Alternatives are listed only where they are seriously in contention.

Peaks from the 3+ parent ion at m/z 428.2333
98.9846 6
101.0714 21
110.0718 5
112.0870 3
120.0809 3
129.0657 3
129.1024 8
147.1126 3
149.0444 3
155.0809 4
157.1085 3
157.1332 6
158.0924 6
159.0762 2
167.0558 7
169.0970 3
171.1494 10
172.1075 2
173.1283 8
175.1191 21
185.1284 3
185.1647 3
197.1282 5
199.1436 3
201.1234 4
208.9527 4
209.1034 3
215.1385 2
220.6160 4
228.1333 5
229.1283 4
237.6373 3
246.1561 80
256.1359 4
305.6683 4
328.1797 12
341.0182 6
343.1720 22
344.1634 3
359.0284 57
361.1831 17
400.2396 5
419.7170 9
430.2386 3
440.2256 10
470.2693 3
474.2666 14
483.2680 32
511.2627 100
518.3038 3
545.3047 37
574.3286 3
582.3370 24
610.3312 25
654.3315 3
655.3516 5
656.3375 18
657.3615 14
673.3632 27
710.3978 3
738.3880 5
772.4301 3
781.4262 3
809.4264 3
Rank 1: RGEPAVQALDAR
Probability correct: 99%
Molecular formula: C53H91N19O18 | Matched intensity: 73% | Protein match: Protein-export membrane protein SecF (secF, Q0RNU2) | Protein's organism: Frankia alni | Residues the ladder does not order: R1-E3
Labelled peaks:
101.0714	immonium Q
112.0870	immonium R-NH3
157.1085	y1-H2O+
157.1332	internal AL-CO
158.0924	y1-NH3+
169.0970	internal PA
175.1191	y1+
185.1284	internal AL
220.6160	b4++
228.1333	internal VQ
229.1283	y2-NH3+
237.6373	y4++
246.1561	y2+
256.1359	b5++
305.6683	b6++
328.1797	y6-H2O++
343.1720	b3+
361.1831	y3+
440.2256	b4+
474.2666	y4+
483.2680	a5+
511.2627	b5+
545.3047	y5+
582.3370	a6+
610.3312	b6+
655.3516	y6-H2O+
656.3375	y6-NH3+
673.3632	y6+
710.3978	a7+
738.3880	b7+
772.4301	y7+
781.4262	a8+
809.4264	b8+

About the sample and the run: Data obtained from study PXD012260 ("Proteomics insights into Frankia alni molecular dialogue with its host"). Sample species: Frankia alni ACN14a. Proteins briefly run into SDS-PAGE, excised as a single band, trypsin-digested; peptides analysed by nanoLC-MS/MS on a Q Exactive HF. Proteolytic enzyme: trypsin.